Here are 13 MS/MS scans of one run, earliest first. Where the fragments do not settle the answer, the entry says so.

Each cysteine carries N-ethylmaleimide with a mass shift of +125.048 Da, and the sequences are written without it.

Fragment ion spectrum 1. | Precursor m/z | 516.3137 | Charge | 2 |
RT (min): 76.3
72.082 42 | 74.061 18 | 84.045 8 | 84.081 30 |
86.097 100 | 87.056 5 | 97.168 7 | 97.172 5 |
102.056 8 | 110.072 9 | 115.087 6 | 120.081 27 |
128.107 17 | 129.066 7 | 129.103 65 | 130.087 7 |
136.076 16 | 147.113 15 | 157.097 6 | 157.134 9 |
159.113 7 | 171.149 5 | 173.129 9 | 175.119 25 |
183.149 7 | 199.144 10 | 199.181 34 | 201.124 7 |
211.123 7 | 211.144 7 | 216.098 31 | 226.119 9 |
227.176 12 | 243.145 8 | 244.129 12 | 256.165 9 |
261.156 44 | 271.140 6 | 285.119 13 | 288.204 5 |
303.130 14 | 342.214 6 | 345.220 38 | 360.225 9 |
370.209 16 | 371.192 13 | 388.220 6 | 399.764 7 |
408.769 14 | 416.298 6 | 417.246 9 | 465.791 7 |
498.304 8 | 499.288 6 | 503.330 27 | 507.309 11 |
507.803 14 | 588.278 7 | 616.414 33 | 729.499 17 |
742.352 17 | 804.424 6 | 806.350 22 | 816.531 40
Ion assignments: 74.061 [a1], 84.081 [imm. K-17], 86.097 [imm. L/I], 87.056 [imm. N], 175.119 [y1], 216.098 [b2], 285.119 [b3-18], 303.130 [b3], 399.764 [y7-18(2+)], 408.769 [y7(2+)], 416.298 [y3], 465.791 [y8(2+)], 503.330 [y4], 507.309 [precursor-18(2+)], 507.803 [precursor-17(2+)], 616.414 [y5], 729.499 [y6], 816.531 [y7]
Peptide: TNSLLSIKR
Estimated confidence: secure
Other possibilities: none close
Observed mass: 1030.613 Da

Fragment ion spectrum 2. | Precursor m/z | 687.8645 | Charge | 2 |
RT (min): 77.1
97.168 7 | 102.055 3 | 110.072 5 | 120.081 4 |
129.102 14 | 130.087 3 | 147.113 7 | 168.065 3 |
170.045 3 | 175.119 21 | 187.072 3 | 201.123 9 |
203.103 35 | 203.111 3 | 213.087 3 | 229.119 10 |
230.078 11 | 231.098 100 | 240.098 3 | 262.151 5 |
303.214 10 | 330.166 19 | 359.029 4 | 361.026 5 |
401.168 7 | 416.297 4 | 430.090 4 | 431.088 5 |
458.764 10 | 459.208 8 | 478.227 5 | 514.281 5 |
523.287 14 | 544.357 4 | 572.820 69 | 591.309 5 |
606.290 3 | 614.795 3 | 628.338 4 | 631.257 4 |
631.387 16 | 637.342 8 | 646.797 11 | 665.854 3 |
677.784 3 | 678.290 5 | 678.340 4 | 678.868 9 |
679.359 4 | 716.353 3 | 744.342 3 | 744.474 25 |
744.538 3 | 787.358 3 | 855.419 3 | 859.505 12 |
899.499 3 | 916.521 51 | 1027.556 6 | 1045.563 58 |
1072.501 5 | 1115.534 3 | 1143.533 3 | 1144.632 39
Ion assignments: 102.055 [imm. E], 175.119 [y1], 187.072 [int(EG)], 201.123 [int(LS)], 203.103 [a2], 213.087 [b2-18], 229.119 [int(EV)], 231.098 [b2], 303.214 [y2], 330.166 [b3], 401.168 [int(VEGD)], 416.297 [y3], 458.764 [y8(2+)], 459.208 [b4], 514.281 [y9-18(2+)], 523.287 [y9(2+)], 544.357 [y4], 572.820 [y10(2+)], 628.338 [y11-18(2+)], 631.257 [b6], 631.387 [y5], 637.342 [y11(2+)], 744.342 [b7], 744.474 [y6], 859.505 [y7], 899.499 [y8-17], 916.521 [y8], 1027.556 [y9-18], 1045.563 [y9], 1144.632 [y10]
Peptide: TEVEGDLSQIKR
Estimated confidence: secure
Other possibilities: none close
Observed mass: 1373.714 Da

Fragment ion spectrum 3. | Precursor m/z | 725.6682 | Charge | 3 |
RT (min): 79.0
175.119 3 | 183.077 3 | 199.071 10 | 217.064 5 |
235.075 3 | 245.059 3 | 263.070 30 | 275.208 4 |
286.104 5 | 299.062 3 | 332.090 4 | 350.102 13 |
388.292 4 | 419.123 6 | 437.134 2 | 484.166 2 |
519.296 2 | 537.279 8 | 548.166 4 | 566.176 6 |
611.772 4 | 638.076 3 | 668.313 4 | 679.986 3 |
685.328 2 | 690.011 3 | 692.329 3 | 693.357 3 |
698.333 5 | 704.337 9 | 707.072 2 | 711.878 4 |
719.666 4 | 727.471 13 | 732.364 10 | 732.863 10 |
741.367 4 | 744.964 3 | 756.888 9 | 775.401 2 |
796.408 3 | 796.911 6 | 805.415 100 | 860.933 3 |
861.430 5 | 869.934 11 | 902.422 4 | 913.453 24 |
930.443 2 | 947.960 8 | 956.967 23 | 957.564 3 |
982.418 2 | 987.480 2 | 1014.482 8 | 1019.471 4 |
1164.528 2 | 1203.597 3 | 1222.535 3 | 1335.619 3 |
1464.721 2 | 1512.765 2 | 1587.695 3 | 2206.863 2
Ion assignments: 199.071 [b2-64], 235.075 [a2], 245.059 [b2-18], 263.070 [b2], 275.208 [y2], 286.104 [b3-64], 332.090 [b3-18], 350.102 [b3], 388.292 [y3], 419.123 [b4-18], 437.134 [b4], 548.166 [b5-18], 566.176 [b5], 704.337 [precursor-64(3+)], 719.666 [precursor-18(3+)], 756.888 [y12(2+)], 796.408 [y13-18(2+)], 796.911 [y13-18(2+) iso1], 805.415 [y13(2+)], 860.933 [y14-18(2+)], 861.430 [y14-17(2+)], 869.934 [y14(2+)], 913.453 [y15(2+)], 947.960 [y16-18(2+)], 956.967 [y16(2+)], 1014.482 [y17(2+)], 1512.765 [y12]
Peptide: M(+15.99)DSSEPPYSEARYEEIKK
Estimated confidence: probable
Other possibilities: none close
Observed mass: 2173.983 Da

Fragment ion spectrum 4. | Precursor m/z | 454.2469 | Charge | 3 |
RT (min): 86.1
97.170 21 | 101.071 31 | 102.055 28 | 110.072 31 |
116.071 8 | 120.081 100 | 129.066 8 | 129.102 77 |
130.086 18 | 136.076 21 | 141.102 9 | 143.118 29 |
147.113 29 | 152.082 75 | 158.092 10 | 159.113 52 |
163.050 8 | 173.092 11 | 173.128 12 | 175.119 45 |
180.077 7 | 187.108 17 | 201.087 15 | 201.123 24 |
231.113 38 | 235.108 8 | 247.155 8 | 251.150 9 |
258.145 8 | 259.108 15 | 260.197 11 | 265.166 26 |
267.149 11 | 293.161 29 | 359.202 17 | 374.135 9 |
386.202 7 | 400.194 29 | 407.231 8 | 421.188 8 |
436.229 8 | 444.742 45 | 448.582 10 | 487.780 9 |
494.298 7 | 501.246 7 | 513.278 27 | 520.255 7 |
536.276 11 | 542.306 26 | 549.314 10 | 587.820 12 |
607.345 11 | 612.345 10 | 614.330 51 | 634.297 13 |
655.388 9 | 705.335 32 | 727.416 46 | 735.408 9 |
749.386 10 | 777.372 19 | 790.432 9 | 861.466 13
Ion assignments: 102.055 [imm. E], 129.102 [y1-18], 130.086 [y1-17], 147.113 [y1], 400.194 [b3], 407.231 [y3], 513.278 [b4], 536.276 [y4], 612.345 [b5], 749.386 [y6]
Peptide: RNEIVNVEIM(+15.99)K
Estimated confidence: probable
Other possibilities: none close
Observed mass: 1359.719 Da

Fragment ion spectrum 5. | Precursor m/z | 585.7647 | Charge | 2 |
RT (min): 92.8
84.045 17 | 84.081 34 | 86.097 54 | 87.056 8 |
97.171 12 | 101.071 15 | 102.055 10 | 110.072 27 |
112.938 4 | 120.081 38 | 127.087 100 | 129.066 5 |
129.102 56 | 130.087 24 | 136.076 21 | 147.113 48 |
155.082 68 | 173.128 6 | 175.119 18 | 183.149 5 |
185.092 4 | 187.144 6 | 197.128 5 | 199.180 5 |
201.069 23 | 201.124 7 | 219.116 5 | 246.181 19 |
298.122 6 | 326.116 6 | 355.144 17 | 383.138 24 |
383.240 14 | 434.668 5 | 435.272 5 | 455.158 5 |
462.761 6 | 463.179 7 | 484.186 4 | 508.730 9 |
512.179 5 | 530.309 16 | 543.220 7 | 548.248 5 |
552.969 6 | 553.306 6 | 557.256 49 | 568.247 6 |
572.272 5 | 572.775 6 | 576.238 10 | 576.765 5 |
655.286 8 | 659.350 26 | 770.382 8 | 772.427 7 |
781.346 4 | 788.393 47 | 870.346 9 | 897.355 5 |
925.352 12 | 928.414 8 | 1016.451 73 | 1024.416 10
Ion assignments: 84.045 [imm. E-18], 84.081 [imm. K-17], 102.055 [imm. E], 110.072 [imm. H], 120.081 [imm. F], 127.087 [a2], 129.102 [y1-18], 130.087 [y1-17], 147.113 [y1], 155.082 [b2], 246.181 [y2], 298.122 [int(PC-28)], 326.116 [int(PC)], 355.144 [a3], 383.138 [b3], 383.240 [y3], 455.158 [int(PCE)], 463.179 [b7(2+)], 484.186 [a4], 508.730 [y7(2+)], 512.179 [b4], 530.309 [y4], 543.220 [int(EEFH)], 548.248 [y8-18(2+)], 557.256 [y8(2+)], 576.765 [precursor-18(2+)], 659.350 [y5], 770.382 [y6-18], 788.393 [y6], 897.355 [a7], 925.352 [b7], 1016.451 [y7], 1024.416 [b8]
Peptide: GPCEEFHVK
Estimated confidence: secure
Other possibilities: none close
Observed mass: 1169.515 Da

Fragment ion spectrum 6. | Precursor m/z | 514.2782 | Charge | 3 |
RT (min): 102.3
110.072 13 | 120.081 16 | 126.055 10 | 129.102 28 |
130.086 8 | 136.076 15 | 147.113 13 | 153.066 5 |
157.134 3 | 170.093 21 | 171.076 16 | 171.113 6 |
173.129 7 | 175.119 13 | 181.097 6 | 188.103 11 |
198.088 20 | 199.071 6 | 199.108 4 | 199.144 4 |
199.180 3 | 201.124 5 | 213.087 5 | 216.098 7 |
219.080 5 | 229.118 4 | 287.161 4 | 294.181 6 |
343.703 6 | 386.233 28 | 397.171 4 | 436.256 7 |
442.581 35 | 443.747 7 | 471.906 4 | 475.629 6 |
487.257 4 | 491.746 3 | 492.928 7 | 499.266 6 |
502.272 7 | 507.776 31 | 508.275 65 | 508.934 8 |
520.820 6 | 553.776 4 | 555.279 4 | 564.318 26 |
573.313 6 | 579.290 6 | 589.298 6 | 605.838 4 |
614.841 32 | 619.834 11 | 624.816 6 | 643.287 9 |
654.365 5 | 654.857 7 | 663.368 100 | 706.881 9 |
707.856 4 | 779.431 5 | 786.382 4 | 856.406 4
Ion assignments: 171.113 [int(PT-28)], 175.119 [y1], 181.097 [int(PT-18)], 188.103 [a2], 198.088 [b2-18], 199.071 [b2-17], 199.108 [int(PT)], 201.124 [int(DI-28)], 216.098 [b2], 229.118 [int(DI)], 386.233 [y6(2+)], 397.171 [b4-17], 442.581 [y11(3+)], 443.747 [y7(2+)], 499.266 [y8-17(2+)], 507.776 [y8(2+)], 508.275 [precursor-18(3+)], 555.279 [int(PTLQD)], 564.318 [y9(2+)], 605.838 [y10-18(2+)], 614.841 [y10(2+)], 654.365 [y11-18(2+)], 654.857 [y11-17(2+)], 663.368 [y11(2+)], 706.881 [y12(2+)]
Peptide: QSPTLQDIVNNRR
Estimated confidence: secure
Other possibilities: none close
Observed mass: 1539.813 Da

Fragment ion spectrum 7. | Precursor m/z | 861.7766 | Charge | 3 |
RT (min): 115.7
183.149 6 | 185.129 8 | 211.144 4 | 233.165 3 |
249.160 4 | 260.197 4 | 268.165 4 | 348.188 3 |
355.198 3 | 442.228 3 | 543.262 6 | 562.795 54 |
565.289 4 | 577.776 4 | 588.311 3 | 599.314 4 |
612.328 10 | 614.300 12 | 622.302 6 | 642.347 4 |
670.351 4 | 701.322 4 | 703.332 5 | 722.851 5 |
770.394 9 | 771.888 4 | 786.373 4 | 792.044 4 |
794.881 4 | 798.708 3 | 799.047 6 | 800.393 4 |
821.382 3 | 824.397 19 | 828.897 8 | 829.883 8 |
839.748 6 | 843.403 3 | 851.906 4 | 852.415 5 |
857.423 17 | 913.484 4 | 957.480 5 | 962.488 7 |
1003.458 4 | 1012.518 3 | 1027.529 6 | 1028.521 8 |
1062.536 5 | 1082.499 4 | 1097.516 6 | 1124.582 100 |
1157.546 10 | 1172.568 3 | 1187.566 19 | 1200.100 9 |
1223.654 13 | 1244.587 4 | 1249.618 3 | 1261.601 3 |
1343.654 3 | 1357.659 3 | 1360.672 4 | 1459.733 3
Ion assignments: 185.129 [b2], 268.165 [int(PGI)], 355.198 [int(PGIS)], 442.228 [b5-18], 543.262 [y5], 562.795 [y12(2+)], 612.328 [y13(2+)], 614.300 [y6], 642.347 [b7-18], 770.394 [y8], 857.423 [y9], 962.488 [y20(2+)], 1027.529 [y11], 1062.536 [y22(2+)], 1124.582 [y12], 1200.100 [y25(2+)], 1223.654 [y13], 1244.587 [b13-17], 1261.601 [b13], 1343.654 [b14-17], 1360.672 [b14], 1459.733 [b15]
Peptide: AISSTTVNNQSSAVVPGISGVAGSSHR
Estimated confidence: probable
Other possibilities: none close
Observed mass: 2582.308 Da

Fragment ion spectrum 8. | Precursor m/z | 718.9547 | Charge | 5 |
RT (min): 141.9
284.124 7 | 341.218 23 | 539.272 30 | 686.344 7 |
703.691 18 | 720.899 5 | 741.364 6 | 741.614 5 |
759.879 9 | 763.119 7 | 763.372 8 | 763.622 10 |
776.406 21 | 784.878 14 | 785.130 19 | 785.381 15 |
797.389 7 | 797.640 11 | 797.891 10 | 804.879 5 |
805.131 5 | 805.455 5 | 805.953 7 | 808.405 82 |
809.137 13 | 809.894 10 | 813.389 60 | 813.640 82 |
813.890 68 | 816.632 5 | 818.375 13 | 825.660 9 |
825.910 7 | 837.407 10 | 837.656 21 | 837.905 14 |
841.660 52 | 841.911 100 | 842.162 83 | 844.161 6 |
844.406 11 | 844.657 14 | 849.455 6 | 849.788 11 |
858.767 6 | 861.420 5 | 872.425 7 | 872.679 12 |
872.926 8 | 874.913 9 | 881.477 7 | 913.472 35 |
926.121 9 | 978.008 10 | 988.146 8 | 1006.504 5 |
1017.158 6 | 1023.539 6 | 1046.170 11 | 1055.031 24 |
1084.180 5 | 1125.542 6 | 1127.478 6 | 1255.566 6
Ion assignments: 284.124 [int(PGE)], 341.218 [b3], 539.272 [y13(3+)], 686.344 [y11(2+)], 703.691 [y18(3+)], 759.879 [y12(2+)], 776.406 [y13-64(2+)], 797.389 [b7-18], 808.405 [y13(2+)], 858.767 [y22(3+)], 881.477 [y15-64(2+)], 913.472 [y15(2+)], 926.121 [y24(3+)], 988.146 [y25(3+)], 1006.504 [y17(2+)], 1017.158 [y26(3+)], 1046.170 [y27(3+)], 1055.031 [y18(2+)], 1084.180 [y28(3+)]
Peptide: NLINSSWSDHEAKPGEPIPFSIHEQDRAM(+15.99)IR
Estimated confidence: probable
Other possibilities: none close
Observed mass: 3589.737 Da

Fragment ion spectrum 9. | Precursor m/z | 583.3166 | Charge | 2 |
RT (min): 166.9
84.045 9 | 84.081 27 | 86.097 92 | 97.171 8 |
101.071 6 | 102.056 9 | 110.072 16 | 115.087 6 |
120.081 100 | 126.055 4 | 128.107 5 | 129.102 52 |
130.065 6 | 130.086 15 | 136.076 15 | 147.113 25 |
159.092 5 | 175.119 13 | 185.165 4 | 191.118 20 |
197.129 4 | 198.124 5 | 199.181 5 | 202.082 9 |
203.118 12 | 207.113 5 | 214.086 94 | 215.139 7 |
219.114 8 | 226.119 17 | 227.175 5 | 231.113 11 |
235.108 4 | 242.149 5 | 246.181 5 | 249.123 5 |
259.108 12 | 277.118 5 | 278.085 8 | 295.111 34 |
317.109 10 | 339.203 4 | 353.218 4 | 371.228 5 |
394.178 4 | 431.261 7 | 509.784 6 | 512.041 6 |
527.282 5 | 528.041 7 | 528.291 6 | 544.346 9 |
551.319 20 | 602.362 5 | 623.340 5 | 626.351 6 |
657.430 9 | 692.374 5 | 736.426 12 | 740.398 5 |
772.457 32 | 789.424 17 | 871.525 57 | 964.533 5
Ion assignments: 84.081 [imm. K-17], 86.097 [imm. L/I], 120.081 [imm. F], 129.102 [y1-18], 130.086 [y1-17], 147.113 [y1], 199.181 [int(IL-28)], 227.175 [int(IL)], 231.113 [b2-64], 246.181 [y2], 295.111 [b2], 394.178 [b3], 431.261 [y4], 509.784 [y9(2+)], 544.346 [y5], 551.319 [precursor-64(2+)], 657.430 [y6], 772.457 [y7], 871.525 [y8]
Peptide: FM(+15.99)VDILNAVK
Estimated confidence: secure
Other possibilities: none close
Observed mass: 1164.619 Da

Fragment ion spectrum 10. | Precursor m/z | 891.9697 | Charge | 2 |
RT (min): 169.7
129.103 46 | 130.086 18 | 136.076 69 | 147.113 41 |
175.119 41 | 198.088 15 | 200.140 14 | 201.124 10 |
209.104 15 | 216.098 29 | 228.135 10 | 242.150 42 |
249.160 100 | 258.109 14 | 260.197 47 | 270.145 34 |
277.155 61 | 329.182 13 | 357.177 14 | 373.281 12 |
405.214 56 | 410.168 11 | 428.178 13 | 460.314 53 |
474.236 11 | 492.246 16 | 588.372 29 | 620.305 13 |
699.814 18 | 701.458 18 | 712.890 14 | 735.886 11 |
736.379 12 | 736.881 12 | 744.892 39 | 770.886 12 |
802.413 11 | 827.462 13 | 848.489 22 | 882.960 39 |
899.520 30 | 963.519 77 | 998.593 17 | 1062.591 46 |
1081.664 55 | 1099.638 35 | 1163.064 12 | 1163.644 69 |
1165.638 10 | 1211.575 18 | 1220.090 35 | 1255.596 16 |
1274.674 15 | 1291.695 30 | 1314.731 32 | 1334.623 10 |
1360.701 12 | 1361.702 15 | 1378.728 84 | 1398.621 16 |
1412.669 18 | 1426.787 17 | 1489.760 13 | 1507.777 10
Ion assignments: 129.103 [y1-18], 130.086 [y1-17], 136.076 [imm. Y], 147.113 [y1], 198.088 [int(QS-18)], 201.124 [int(TV)], 216.098 [int(QS)], 242.150 [int(LQ)], 249.160 [a2], 260.197 [y2], 277.155 [b2], 329.182 [int(LQS)], 373.281 [y3], 405.214 [b3], 460.314 [y4], 474.236 [b4-18], 492.246 [b4], 588.372 [y5], 620.305 [b5], 701.458 [y6], 744.892 [y13-18(2+)], 802.413 [b7-18], 848.489 [y7], 882.960 [precursor-18(2+)], 899.520 [y8-64], 963.519 [y8], 998.593 [y9-64], 1062.591 [y9], 1099.638 [y10-64], 1163.644 [y10], 1274.674 [y11-17], 1291.695 [y11], 1314.731 [y12-64], 1361.702 [y12-17], 1378.728 [y12], 1489.760 [y13-17]
Peptide: YLQSQTVDM(+15.99)LQSIIK
Estimated confidence: secure
Other possibilities: none close
Observed mass: 1781.925 Da

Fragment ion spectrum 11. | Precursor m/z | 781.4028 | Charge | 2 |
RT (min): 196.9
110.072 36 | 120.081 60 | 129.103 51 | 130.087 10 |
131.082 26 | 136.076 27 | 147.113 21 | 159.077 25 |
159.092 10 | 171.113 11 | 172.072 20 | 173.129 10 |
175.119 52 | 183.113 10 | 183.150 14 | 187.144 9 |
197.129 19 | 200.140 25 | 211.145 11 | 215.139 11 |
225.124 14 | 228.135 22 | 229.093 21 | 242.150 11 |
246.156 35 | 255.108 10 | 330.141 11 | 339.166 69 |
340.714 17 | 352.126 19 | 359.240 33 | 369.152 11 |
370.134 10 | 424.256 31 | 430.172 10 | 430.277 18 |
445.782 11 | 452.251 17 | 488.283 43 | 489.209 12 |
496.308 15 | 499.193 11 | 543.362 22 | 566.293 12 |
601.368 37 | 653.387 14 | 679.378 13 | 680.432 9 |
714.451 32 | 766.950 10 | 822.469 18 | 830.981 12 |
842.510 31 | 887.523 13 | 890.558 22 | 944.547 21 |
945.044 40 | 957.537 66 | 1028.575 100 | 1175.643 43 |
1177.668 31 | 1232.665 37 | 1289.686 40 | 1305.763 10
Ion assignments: 120.081 [imm. F], 131.082 [a2], 159.077 [b2], 172.072 [int(NG)], 175.119 [y1], 229.093 [int(NGG)], 242.150 [int(QL)], 246.156 [y2], 255.108 [b3-18], 330.141 [b4], 359.240 [y3], 369.152 [b5-18], 370.134 [b5-17], 488.283 [y4], 601.368 [y5], 714.451 [y6], 842.510 [y7], 957.537 [y8], 1028.575 [y9], 1175.643 [y10], 1232.665 [y11], 1289.686 [y12]
Peptide: SANGGFADQLLELAR
Estimated confidence: secure
Other possibilities: none close
Observed mass: 1560.791 Da

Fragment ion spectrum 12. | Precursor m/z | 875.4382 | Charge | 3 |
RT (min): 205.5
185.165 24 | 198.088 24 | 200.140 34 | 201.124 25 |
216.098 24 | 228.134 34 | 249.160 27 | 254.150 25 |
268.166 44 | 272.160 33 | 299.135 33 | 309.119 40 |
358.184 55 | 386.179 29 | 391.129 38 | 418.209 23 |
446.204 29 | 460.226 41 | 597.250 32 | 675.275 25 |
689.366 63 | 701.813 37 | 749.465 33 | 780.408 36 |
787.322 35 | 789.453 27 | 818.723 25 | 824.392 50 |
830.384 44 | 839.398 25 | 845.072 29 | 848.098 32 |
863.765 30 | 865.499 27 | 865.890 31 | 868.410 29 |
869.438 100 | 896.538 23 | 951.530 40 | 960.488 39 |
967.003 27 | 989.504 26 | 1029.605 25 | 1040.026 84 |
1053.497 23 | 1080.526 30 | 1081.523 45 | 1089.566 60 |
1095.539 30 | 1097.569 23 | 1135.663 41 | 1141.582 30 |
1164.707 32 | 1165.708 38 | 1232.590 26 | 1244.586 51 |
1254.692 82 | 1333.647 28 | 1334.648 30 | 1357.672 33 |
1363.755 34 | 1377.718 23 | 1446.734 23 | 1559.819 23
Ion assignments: 198.088 [b2-18], 216.098 [b2], 675.275 [b6-17], 780.408 [y14(2+)], 869.438 [precursor-18(3+)], 967.003 [y17(2+)], 1095.539 [y10], 1097.569 [y19(2+)], 1232.590 [y11], 1333.647 [y12], 1334.648 [y12 iso1], 1446.734 [y13], 1559.819 [y14]
Peptide: QSQSNFM(+15.99)LIIITHDENFVSSLGK
Estimated confidence: probable
Other possibilities: none close
Observed mass: 2623.293 Da

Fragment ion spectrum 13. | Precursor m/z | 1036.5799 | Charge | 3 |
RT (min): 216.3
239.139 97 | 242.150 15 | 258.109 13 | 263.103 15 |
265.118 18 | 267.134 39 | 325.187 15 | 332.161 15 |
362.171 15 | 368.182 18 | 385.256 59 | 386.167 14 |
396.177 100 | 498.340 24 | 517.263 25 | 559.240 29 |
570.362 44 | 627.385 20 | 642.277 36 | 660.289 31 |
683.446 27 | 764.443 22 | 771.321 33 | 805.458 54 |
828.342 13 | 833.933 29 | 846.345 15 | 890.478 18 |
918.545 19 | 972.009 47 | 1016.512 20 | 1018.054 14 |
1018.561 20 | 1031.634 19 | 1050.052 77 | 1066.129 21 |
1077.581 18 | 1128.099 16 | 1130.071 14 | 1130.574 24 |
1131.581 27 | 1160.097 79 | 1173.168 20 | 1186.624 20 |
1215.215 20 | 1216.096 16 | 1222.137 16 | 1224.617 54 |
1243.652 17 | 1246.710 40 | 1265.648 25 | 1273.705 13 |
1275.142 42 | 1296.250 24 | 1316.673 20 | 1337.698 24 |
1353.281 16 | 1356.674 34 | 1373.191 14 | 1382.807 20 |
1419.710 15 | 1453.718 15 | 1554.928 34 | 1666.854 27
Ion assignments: 258.109 [b3-18], 386.167 [b4-18], 517.263 [b5], 570.362 [y5], 683.446 [y6], 1066.129 [y18(2+)], 1173.168 [y20(2+)], 1246.710 [y21(2+)], 1296.250 [y22(2+)]
Peptide: SSTQLVFDVLQQM(+15.99)IELNHILVLPNLVK
Estimated confidence: uncertain
Other possibilities: none close
Observed mass: 3106.718 Da

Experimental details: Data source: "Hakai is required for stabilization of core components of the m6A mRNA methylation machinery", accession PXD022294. Organism: Drosophila melanogaster. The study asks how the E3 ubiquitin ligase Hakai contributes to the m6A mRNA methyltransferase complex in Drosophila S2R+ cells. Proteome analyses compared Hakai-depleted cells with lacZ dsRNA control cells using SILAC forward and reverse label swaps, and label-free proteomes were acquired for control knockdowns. Experimental condition: strain: S2R+; material: cells; genotype: control knockdown (lacZ dsRNA). The peptides result from digestion with trypsin. Recorded with HCD fragmentation (instrument: Q Exactive Plus).